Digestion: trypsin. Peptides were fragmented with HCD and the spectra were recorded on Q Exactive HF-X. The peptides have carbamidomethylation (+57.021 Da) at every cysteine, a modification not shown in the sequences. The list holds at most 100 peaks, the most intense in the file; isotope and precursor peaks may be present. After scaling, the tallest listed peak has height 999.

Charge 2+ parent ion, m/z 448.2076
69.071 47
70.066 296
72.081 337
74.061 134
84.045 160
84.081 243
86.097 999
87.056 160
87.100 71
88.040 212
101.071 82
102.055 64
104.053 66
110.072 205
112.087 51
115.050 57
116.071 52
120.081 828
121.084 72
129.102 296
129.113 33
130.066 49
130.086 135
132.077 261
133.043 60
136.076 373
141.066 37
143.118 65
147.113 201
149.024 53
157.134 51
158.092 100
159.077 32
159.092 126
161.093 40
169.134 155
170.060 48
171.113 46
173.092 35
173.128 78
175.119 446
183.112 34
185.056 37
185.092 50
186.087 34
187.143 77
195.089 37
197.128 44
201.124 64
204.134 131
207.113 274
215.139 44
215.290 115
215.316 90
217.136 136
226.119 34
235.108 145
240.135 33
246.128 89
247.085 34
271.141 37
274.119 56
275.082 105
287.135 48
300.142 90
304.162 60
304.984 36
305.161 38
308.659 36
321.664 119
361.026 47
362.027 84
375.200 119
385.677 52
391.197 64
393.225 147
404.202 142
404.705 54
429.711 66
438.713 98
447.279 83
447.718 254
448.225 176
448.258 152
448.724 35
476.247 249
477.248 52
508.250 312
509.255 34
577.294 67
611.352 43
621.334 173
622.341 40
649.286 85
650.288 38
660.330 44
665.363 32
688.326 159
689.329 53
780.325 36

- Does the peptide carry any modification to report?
  The answer is no.

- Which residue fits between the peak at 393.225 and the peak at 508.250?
  The residue matching the gap of 115.025 is aspartate (D), residue mass 115.027.

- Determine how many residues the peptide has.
  Residues: 7.

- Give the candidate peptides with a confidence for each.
  NCIDAFR, highly likely, 95%

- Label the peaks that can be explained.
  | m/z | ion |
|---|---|
| 175.119 | y1 |
| 393.225 | y3 |
| 508.250 | y4 |
| 621.334 | y5 |
| 275.082 | b2 |
| 158.092 | y1-NH3 |
| 305.161 | y2-NH3 |
| 87.056 | a1 |
| 247.085 | a2 |
| 86.097 | L/I immonium |
| 88.040 | D immonium |
| 112.087 | R-NH3 immonium |
| 120.081 | F immonium |
| 129.113 | R immonium |
| 133.043 | C(cam) immonium |
| 87.100 | L/I immonium isotope |
| 121.084 | F immonium isotope |
| 509.255 | y4 isotope |
| 622.341 | y5 isotope |

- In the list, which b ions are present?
  b2.